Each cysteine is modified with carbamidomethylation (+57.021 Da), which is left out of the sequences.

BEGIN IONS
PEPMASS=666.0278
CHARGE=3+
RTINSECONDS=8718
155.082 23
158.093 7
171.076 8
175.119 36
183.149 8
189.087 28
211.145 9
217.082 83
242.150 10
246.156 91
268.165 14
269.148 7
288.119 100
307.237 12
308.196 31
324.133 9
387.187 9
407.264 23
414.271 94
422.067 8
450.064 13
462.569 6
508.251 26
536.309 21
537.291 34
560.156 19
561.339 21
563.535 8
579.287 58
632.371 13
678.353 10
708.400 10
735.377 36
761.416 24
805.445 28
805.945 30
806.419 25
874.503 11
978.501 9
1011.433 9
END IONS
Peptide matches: {"SEAVPPIVEEALEAFPGLK": "99%"}
Precursor mass error: +2.6 ppm; Share of listed intensity explained: 56%; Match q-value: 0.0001; Taxon: Ruegeria pomeroyi; Order taken from the database: S1-E2, P5-A11, P16-K19
Interpreted peaks: 414.271: y4, 561.339: y5, 632.371: y6, 761.416: y7, 874.503: y8, 805.445: y15^2, 217.082: b2, 288.119: b3, 387.187: b4, 189.087: a2, 155.082: internal-PG, 183.149: internal-PI-CO, 211.145: internal-PI, 268.165: internal-AVP, 308.196: internal-PPI, 407.264: internal-VPPI, 536.309: internal-PPIVE, 805.945: y15^2 M+1

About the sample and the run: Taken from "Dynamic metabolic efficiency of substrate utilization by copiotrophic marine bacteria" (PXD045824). Species in the dataset: Alteromonas macleodii and Ruegeria pomeroyi DSS-3. Protein extracts, tryptic digest; trap and C18 Reprosil-Gold nanoLC column, 190 min formic acid/acetonitrile gradient; Orbitrap Fusion, orbitrap MS1 at 240000 resolution, data-dependent ion-trap MS/MS, label-free. Sample conditions: strain: DSS-3; material: cells; medium: acetate. Proteins were subjected to digestion with trypsin. The experiment used Orbitrap Fusion as its mass spectrometer.